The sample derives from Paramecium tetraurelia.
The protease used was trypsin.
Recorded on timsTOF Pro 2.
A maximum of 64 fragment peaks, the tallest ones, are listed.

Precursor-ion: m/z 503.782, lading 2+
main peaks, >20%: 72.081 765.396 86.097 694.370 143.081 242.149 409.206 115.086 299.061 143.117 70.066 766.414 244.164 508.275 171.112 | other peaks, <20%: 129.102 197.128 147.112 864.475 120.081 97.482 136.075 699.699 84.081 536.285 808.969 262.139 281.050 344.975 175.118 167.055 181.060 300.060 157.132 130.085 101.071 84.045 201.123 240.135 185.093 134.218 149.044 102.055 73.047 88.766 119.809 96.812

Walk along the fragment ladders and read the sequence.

Precursor neutral mass is 1005.549 Da (m/z 503.782, charge state 2+).

y fragments, read from the C-terminus, starting with one water and one proton (19.018):
y1 147.112: +128.094 = K
y2 262.139: +115.027 = D
y3 409.206: +147.067 = F
y4 508.275: +99.069 = V
y 694.370: +186.095 = perhaps W, or S + V (order unknown)
y 864.475: +170.105 = perhaps A + V, or G + L/I (order unknown)
Delta (MH+ - last y): 142.08 = tentatively A + A

Series: b; read from: N-terminus; start: a proton (1.007):
b2 143.081: +142.074 = tentatively A + A
b3 242.149: +99.068 = V

Across the two ladders, b 242.149 to the complement of y 694.370: 71.04 = A

These singly charged ions give only part of the sequence: [gap 142.074]VA[gap 186.095]VFDK.

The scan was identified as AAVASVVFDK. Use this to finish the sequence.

142.074: AA, 142.074 by calculation
186.095: SV, 186.100 by calculation
Whole peptide: calculated 1005.549 Da, measured 1005.549.

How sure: 99%
Peak identities:
72.081: immonium V
84.081: immonium K-NH3
115.086: a2+
120.081: immonium F
129.102: y1-H2O+
130.085: y1-NH3+
143.081: b2+
143.117: internal AV-CO
147.112: y1+
171.112: internal AV
242.149: b3+
262.139: y2+
409.206: y3+
508.275: y4+
694.370: y6+
864.475: y8+